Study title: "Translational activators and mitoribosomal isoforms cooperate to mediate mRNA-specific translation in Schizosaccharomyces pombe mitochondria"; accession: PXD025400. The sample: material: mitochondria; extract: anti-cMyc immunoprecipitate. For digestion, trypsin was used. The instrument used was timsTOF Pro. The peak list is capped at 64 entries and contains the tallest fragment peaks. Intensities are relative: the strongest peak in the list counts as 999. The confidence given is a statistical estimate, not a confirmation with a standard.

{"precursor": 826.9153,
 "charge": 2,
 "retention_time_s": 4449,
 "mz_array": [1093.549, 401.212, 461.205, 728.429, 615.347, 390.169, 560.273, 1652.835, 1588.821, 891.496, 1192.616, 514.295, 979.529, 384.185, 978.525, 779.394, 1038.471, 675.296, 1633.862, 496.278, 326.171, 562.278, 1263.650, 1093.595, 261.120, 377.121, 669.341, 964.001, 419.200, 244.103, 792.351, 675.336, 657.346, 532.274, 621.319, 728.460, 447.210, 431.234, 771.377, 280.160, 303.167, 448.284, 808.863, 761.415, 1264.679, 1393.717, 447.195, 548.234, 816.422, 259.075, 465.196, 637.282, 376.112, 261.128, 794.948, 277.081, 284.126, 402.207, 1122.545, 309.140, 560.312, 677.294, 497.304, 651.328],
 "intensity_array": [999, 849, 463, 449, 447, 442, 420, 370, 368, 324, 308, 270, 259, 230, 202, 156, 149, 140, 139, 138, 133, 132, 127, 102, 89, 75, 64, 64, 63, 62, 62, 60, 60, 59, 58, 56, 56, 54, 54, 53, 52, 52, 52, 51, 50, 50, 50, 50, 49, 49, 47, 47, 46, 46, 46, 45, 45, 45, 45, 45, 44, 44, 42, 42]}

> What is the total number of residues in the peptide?
It contains 14 residues.

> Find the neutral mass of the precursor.
1651.816 Da; that is (m/z − 1.00728) times 2.

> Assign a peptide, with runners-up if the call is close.
LM[Oxidation]EAVDSYITLPER [99%]

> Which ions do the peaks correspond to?
401.212,y3 +PER
514.295,y4 +L
615.347,y5 +T
728.429,y6 +I
891.496,y7 +Y
978.525,y8 +S
1093.549,y9 +D
1192.616,y10 +V
1263.650,y11 +A
261.128,b2 +LM[Oxidation]
390.169,b3 +E
461.205,b4 +A
560.273,b5 +V
675.296,b6 +D
1038.471,b9 +SYI
384.185,y3-NH3
496.278,y4-H2O
326.171,b3-CH4SO
532.274,a5
465.196,int(VDSY)

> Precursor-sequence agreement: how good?
Expected m/z 826.9136; deviation +2.0 ppm.

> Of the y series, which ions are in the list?
y3, y4, y5, y6, y7, y8, y9, y10 and y11.